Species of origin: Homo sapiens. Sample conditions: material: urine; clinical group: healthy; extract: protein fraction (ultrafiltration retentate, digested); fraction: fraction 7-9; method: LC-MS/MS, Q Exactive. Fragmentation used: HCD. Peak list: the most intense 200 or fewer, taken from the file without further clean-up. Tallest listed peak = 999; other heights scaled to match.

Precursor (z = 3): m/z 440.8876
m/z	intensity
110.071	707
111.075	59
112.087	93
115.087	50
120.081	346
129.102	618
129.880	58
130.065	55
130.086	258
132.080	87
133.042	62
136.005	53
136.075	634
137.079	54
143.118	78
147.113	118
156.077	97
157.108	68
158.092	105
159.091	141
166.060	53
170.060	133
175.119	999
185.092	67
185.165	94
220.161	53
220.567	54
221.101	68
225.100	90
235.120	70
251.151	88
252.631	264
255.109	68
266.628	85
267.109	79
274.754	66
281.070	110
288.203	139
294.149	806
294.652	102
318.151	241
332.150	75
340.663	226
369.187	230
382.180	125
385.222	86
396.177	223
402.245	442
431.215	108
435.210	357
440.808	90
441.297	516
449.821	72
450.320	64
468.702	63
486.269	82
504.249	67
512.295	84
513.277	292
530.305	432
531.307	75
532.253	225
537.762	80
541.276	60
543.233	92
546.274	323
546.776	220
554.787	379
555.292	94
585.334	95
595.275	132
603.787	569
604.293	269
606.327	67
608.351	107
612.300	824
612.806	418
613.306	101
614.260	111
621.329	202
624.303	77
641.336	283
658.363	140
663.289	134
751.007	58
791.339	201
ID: PDRYMQQNIR
Probability correct: 0.99
Mods: none; Elemental formula: C55H89N19O17S; Mass error: +0.4 ppm; Matched intensity: 53%; Cleavages seen: 9 of 9; Protein: Cadherin-2 (CDH2, P19022); Position in protein: 524-533; Observed mass: 1319.641 Da
Marked peaks: [(175.119, "y1"), (612.300, "y9^2+"), (136.075, "immonium Y"), (603.787, "y9-NH3^2+"), (402.245, "y3"), (530.305, "y4"), (612.806, "y9^2+ isotope"), (554.787, "y8^2+"), (435.210, "parent-NH3^3+"), (546.274, "y8-NH3^2+"), (513.277, "y4-NH3"), (641.336, "y5-NH3"), (604.293, "y9-NH3^2+ isotope"), (369.187, "b3"), (532.253, "b4"), (396.177, "b6^2+"), (546.776, "y8-NH3^2+ isotope"), (791.339, "b6"), (658.363, "y5"), (288.203, "y2"), (663.289, "b5"), (158.092, "y1-NH3"), (613.306, "y9^2+ 2nd isotope"), (555.292, "y8^2+ isotope"), (112.087, "immonium R-NH3"), (385.222, "y3-NH3"), (266.628, "b4^2+"), (512.295, "y4-H2O"), (531.307, "y4 isotope"), (332.150, "b5^2+"), (157.108, "y1-H2O"), (185.092, "a2"), (137.079, "immonium Y isotope")]